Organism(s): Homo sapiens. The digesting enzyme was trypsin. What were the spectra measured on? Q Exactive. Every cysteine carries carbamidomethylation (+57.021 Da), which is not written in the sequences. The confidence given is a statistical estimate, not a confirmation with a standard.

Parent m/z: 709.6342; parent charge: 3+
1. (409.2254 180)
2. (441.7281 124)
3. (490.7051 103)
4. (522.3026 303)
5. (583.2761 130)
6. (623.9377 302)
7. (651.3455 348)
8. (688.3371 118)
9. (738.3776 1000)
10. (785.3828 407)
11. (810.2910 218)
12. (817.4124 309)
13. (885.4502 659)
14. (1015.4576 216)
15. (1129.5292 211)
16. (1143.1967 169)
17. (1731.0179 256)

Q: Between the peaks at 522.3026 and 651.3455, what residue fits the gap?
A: A difference of 129.0429 is observed; it matches glutamate (E), residue mass 129.0426.

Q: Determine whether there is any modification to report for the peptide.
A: Yes, phosphorylation on S3.

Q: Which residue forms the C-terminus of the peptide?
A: Arginine (R)

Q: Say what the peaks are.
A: 522.3026 y4, 651.3455 y5, 738.3776 y6, 885.4502 y7, 1129.5292 y9, 810.2910 b6, 583.2761 b5-H3PO4

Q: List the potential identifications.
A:
- RWS(+79.97)GNESTDEFSELSFR (0.98)

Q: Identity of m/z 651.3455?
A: That's y5 at m/z 651.3455, in other words the last 5 residues (ELSFR), charge 1+.